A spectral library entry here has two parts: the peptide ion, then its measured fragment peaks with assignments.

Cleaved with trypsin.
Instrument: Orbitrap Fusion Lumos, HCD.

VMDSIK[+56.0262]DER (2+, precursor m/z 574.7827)
110.096/23, 111.668/23, 121.088/26, 129.955/24
136.202/25, 140.107/57, 140.190/23, 148.892/44
148.897/44, 155.118/290, 175.119/42 y1+, 181.591/42
203.121/421 a2+, 206.721/30, 212.476/29, 220.769/30
221.824/39, 231.116/87 b2+, 247.075/34 internal MD, 247.416/32
299.857/33, 304.161/175 y2+, 346.143/49 b3+, 393.210/44 y6-H2O++
408.866/29, 419.188/40 y3+, 545.025/33, 603.310/198 y4+
603.360/35, 627.720/39, 716.395/115 y5+, 796.688/36
803.425/310 y6+, 900.443/50 y7-H2O+, 918.452/1000 y7+, 918.557/49
1049.492/239 y8+
How sure: fairly confident, 90%

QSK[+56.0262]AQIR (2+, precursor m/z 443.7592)
101.071/40 a1+, 129.102/24, 140.107/309, 157.133/22
158.092/23 y1-NH3+, 170.092/50, 171.076/43, 175.119/188 y1+
188.103/24 a2+, 198.087/50 b2-H2O+, 199.071/20 b2-NH3+, 271.176/38 y2-NH3+
288.203/151 y2+, 336.213/64 y5++, 353.182/25, 364.197/19
365.182/225, 382.208/36 b3-H2O+, 383.192/119 b3-NH3+, 384.224/19 internal K[+56.0262]AQ
398.226/21, 398.252/21 y3-H2O+, 398.719/28, 399.234/43 y3-NH3+
406.740/18, 407.232/139, 416.261/251 y3+, 425.748/74
434.753/1000 parent-H2O++, 435.244/20 parent-NH3++, 453.245/39 b4-H2O+, 454.229/48 b4-NH3+
470.272/83 y4-NH3+, 487.298/695 y4+, 581.303/73 b5-H2O+, 671.419/225 y5+
694.387/22 b6-H2O+, 740.440/24 y6-H2O+, 758.450/190 y6+, 768.434/18
How sure: fairly confident, 90%